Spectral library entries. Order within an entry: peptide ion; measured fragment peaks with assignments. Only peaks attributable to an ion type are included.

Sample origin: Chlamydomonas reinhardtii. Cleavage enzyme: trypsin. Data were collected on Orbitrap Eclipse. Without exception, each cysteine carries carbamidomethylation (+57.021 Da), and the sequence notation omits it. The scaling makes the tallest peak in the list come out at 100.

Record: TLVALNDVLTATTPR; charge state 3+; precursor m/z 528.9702
171.113: 12% [int(VA)]
187.144: 100% [a2]
215.139: 53% [b2]
272.171: 11% [y2]
314.208: 13% [b3]
329.146: 10% [int(NDV)]
373.220: 12% [y3]
385.244: 13% [b4]
414.198: 10% [int(ALND)]
474.267: 44% [y4]
545.305: 41% [y5]
627.346: 13% [y12-H2O(2+)]
628.341: 19% [y6-H2O]
646.352: 98% [y6]
727.399: 32% [b7]
741.424: 24% [y7-H2O]
759.436: 64% [y7]
826.465: 18% [b8]
1069.561: 14% [y10-H2O]
Conf.: 0.99